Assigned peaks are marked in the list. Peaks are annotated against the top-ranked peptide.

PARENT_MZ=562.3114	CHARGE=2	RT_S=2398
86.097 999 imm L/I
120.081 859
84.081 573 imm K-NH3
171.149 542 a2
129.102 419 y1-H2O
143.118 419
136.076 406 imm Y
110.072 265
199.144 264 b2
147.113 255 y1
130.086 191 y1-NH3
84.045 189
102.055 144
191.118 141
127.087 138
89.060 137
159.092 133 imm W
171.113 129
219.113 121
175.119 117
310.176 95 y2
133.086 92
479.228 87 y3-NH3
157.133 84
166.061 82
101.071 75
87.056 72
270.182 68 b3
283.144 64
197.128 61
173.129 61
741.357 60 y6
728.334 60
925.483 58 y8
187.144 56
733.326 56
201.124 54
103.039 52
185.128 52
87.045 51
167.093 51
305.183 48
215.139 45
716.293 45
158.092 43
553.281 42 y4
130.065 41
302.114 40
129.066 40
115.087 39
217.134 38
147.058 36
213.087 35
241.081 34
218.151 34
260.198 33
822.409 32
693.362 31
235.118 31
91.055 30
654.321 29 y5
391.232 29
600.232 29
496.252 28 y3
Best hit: VVALSTGWYK [firm]
Calculated mass: 1122.6073 Da; Intensity explained: 49%; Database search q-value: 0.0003; Observed mass: 1122.608 Da; Order not fixed by the main ion series: none

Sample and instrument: Protease: trypsin. Fragmentation was carried out by HCD.